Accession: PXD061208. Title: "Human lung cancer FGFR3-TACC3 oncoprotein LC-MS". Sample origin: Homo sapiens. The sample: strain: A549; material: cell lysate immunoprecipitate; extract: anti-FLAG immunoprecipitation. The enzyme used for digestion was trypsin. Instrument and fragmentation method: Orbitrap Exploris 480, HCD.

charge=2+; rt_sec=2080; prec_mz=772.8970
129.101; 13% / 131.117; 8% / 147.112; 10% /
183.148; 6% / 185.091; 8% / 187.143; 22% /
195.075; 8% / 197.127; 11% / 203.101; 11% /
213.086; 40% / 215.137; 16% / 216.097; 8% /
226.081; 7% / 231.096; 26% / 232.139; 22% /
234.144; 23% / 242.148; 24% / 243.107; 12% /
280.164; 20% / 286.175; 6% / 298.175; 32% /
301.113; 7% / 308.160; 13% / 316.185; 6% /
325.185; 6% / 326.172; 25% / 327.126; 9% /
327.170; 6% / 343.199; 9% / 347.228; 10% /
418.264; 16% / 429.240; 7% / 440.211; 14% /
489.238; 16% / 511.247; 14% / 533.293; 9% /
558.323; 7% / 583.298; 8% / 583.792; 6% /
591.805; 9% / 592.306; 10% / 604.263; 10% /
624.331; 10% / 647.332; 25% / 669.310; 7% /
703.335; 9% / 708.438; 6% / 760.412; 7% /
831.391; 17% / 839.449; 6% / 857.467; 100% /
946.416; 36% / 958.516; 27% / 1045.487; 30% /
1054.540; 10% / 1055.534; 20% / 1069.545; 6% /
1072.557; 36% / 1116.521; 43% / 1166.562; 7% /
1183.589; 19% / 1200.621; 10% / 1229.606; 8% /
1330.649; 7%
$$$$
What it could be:
1) LTTIAVDQVDAADGR: 99%
Mods: none; Formula: C64H109N19O25; Share of listed intensity explained: 29%; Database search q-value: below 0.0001; From protein: Semaphorin-3F (SEMA3F, Q13275); Neutral mass: 1543.779 Da; Residues whose order the peaks leave open: L1-T2, A11-D13, G14-R15
Fragment matches: {"y2": 232.139, "y5": 489.238, "y6": 604.263, "y7": 703.335, "y8": 831.391, "y9": 946.416, "y10": 1045.487, "y11": 1116.521, "y12": 1229.606, "y13": 1330.649, "b2": 215.137, "b3": 316.185, "b2-H2O": 197.127, "b3-H2O": 298.175, "a2": 187.143, "int. TIA": 286.175}
Probably mixed in: ETIQNTPINDALSK, charge 2, m/z 772.40; its peaks: y1 147.112, b2 231.096, y2 234.144, y3 347.228, y4 418.264, y5 533.293, y6 647.332, y7 760.412, y8 857.467, y9 958.516, y10 1072.557, y11 1200.621